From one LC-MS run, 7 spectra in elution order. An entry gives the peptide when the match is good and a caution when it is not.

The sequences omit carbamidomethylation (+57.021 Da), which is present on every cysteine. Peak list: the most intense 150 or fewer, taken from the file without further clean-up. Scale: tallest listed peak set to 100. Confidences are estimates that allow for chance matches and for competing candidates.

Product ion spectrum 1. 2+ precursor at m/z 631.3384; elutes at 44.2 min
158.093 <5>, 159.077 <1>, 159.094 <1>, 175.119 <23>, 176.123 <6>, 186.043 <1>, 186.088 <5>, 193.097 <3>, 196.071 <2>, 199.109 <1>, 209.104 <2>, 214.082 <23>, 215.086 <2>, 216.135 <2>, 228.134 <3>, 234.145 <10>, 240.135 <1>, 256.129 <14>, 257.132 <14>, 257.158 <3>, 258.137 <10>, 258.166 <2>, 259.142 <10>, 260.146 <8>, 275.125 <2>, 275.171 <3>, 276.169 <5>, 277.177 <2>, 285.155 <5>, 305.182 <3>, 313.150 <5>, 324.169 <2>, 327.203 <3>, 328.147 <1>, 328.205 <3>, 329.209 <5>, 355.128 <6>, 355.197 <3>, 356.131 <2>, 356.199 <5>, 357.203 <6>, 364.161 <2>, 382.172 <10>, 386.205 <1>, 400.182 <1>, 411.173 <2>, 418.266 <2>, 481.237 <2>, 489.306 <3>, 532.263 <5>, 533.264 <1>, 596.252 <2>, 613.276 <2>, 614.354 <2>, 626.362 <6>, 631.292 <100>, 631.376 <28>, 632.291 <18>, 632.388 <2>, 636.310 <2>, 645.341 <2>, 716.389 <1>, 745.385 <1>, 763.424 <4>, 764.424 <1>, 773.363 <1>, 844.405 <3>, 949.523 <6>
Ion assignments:
AS internal: 159.077
a2: 186.088
b2-H2O: 196.071
HA internal: 209.104
b2: 214.082
b2 isotope: 215.086
y2-H2O: 216.135
y2: 234.145
HH internal: 275.125
a3: 285.155
y3: 305.182
b3: 313.150
SVH internal: 324.169
b4-H2O: 382.172
b4: 400.182
y4: 418.266
b5-H2O: 481.237
y5: 489.306
y6: 626.362
b6: 636.310
y7: 763.424
y7 isotope: 764.424
b7: 773.363
b8: 844.405
y9: 949.523
Top hit: [+27.9949]-NAVSVHHALASK - very likely
Molecular formula: C54H88N18O17 | Mass error: +3.8 ppm | Explained intensity: 25% | Species: Mus musculus

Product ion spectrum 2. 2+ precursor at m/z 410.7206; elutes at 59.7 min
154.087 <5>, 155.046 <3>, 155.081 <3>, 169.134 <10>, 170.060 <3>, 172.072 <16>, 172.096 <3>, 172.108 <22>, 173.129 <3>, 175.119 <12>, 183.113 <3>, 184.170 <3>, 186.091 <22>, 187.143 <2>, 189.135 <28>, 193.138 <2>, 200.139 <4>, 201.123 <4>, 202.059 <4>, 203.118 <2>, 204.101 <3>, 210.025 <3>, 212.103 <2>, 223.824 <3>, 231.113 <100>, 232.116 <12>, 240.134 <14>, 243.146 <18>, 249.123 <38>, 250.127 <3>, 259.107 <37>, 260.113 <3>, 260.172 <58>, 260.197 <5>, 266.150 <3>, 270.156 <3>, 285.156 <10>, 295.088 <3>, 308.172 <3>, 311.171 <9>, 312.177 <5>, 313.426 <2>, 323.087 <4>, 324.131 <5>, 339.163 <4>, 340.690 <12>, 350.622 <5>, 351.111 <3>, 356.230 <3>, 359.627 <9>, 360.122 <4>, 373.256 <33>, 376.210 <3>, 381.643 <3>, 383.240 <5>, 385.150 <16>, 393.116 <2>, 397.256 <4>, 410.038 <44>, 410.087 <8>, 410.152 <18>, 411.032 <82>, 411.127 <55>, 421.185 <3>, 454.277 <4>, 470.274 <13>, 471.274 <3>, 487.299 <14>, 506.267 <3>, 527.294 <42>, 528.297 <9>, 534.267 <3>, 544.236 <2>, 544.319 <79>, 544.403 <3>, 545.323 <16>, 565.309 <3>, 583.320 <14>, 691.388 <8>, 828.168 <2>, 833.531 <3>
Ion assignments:
GN internal: 172.072
y1-NH3: 172.108
y1: 189.135
y2-NH3: 243.146
a2: 249.123
a2 isotope: 250.127
b2-H2O: 259.107
b2-H2O isotope: 260.113
y2: 260.172
GNL internal: 285.156
y3-NH3: 356.230
y3: 373.256
y4-NH3: 470.274
y4-NH3 isotope: 471.274
y4: 487.299
y5-NH3: 527.294
y5-NH3 isotope: 528.297
b5-NH3: 544.236
y5: 544.319
y5 isotope: 545.323
y6: 691.388
Top hit: EFGNLAR[+14.0157] - very likely
Molecular formula: C36H57N11O11 | Mass error: +3.3 ppm | Explained intensity: 44% | Species: Mus musculus

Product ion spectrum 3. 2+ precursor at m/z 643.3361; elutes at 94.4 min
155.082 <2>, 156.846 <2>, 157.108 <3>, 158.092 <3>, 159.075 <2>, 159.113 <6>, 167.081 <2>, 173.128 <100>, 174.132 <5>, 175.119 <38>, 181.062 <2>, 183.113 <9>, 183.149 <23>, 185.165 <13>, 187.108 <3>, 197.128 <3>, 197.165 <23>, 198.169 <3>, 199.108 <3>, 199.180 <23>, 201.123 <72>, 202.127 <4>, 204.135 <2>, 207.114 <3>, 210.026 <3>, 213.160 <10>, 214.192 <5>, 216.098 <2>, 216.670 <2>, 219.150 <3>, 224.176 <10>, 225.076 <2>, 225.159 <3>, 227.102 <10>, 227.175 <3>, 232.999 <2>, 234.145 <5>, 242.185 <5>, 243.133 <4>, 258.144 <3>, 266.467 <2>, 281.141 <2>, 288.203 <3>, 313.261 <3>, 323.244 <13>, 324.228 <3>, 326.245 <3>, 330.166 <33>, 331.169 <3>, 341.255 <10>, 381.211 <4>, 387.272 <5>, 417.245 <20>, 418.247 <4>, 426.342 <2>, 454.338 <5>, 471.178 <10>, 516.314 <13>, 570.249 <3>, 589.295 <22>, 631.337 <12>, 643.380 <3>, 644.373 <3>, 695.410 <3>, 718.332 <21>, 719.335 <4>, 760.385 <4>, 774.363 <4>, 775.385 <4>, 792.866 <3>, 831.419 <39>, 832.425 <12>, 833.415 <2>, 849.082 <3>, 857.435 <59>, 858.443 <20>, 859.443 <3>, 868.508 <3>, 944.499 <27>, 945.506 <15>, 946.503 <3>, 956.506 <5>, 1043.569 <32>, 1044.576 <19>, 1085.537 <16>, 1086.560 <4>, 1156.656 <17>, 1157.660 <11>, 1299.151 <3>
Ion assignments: -
Top hit: no confident match

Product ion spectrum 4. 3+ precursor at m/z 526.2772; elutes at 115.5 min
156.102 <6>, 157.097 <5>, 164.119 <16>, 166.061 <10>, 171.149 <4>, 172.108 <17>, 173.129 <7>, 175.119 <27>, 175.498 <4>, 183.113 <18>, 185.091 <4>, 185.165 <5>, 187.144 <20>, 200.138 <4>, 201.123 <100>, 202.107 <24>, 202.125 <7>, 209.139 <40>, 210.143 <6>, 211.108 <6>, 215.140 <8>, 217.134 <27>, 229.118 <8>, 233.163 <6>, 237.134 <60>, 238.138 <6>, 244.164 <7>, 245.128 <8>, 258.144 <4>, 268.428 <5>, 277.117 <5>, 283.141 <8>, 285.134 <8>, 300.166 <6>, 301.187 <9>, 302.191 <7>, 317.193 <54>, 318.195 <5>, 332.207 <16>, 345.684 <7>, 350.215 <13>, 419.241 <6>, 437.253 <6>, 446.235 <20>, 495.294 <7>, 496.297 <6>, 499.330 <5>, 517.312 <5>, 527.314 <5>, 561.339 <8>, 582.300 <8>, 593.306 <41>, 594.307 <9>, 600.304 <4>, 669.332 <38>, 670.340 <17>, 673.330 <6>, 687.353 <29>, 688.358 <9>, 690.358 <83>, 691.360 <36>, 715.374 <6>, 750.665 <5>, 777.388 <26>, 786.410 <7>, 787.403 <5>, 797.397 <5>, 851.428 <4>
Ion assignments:
SP-CO internal: 157.097
y1-NH3: 172.108
IS-CO internal: 173.129
IS-H2O internal: 183.113
SP internal: 185.091
IS internal: 201.123
IS internal isotope: 202.125
a2: 209.139
a2 isotope: 210.143
PF-CO internal: 217.134
b2: 237.134
b2 isotope: 238.138
PF internal: 245.128
FE internal: 277.117
y2-NH3: 300.166
y2: 317.193
y2 isotope: 318.195
b3-H2O: 332.207
y5++: 345.684
b3: 350.215
b4-H2O: 419.241
b4: 437.253
y3: 446.235
b5-H2O: 582.300
y4: 593.306
y4 isotope: 594.307
b6-H2O: 669.332
b6-H2O isotope: 670.340
y5-NH3: 673.330
b6: 687.353
b6 isotope: 688.358
y5: 690.358
y5 isotope: 691.360
y6: 777.388
Top hit: HVISYSLSPFEQR[+14.0157] - likely

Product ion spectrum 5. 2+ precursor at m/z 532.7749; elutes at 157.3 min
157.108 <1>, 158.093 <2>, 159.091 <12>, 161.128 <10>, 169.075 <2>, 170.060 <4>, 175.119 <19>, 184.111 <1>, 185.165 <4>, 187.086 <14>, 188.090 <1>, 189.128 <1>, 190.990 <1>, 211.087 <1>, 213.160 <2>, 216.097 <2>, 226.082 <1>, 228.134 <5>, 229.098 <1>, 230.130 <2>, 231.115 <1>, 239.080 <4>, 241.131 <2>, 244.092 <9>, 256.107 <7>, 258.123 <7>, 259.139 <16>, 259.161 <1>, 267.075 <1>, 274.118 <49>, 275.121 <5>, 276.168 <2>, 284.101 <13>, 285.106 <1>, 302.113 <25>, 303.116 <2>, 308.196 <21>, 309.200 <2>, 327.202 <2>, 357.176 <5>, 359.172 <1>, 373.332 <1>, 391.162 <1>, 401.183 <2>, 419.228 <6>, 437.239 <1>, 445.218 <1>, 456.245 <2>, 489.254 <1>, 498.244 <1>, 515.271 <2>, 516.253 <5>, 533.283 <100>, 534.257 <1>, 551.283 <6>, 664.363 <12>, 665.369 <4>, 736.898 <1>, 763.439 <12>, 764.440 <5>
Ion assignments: -
Top hit: none found

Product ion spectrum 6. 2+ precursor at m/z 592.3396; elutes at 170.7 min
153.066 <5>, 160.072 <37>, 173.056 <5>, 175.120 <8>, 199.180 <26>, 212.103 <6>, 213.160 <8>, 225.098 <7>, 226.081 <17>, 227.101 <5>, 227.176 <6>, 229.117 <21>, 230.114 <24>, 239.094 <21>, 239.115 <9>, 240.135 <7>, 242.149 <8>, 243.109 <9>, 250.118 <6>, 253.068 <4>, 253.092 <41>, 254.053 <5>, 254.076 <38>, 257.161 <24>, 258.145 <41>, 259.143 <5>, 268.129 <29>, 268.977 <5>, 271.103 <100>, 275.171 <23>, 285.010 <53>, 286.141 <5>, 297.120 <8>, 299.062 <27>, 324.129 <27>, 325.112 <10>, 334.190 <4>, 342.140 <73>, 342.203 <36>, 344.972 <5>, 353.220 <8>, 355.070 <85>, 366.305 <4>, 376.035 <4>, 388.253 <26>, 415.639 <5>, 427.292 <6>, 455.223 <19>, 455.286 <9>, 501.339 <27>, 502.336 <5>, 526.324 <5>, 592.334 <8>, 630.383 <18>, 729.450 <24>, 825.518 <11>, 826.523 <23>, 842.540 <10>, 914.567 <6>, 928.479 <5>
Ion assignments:
LL-CO internal: 199.180
LV internal: 213.160
LL internal: 227.176
VE internal: 229.117
LQ internal: 242.149
a2: 243.109
b2-H2O: 253.092
b2-NH3: 254.076
y2-H2O: 257.161
y2-NH3: 258.145
b2: 271.103
y2: 275.171
b3-H2O: 324.129
b3-NH3: 325.112
b3: 342.140
LVE internal: 342.203
y3: 388.253
b4: 455.223
LVEL internal: 455.286
y4: 501.339
p++: 592.334
y5: 630.383
y6: 729.450
y7: 842.540
Top hit: [+27.9949]-NQALVELLQK - likely

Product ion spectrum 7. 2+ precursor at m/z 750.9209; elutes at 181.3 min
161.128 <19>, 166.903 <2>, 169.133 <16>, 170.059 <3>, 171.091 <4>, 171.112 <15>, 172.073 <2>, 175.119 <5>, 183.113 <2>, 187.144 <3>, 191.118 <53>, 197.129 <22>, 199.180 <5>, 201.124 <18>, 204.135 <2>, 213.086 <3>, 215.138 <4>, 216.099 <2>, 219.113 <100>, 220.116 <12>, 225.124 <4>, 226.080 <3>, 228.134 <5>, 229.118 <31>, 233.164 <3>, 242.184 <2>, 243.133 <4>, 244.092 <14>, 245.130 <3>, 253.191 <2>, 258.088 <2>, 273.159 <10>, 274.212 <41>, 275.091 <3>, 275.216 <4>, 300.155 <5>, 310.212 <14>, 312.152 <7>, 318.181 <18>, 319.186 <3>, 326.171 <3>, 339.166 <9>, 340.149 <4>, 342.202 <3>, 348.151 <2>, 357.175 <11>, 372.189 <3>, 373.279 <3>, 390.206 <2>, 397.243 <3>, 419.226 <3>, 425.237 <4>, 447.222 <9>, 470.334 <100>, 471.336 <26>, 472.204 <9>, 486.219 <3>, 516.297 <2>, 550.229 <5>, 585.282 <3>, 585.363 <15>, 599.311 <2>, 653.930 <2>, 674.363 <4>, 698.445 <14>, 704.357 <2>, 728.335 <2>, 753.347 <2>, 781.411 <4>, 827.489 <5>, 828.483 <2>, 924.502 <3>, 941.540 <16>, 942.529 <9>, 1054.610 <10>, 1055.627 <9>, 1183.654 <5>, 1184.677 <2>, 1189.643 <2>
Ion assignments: -
Top hit: no confident match

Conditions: The sample was prepared from Mus musculus. The study built a mouse with a hemagglutinin (HA) tag inserted specifically into the short dystrophin product Dp71, to follow native Dp71 expression in the brain. Anti-HA pull-downs were used to find Dp71 binding partners in synaptic and glial complexes. The one run deposited comes from the tag-insertion (transgenic) mouse. The peptides come from proteins digested with trypsin. Spectra from Q Exactive, fragmentation method HCD.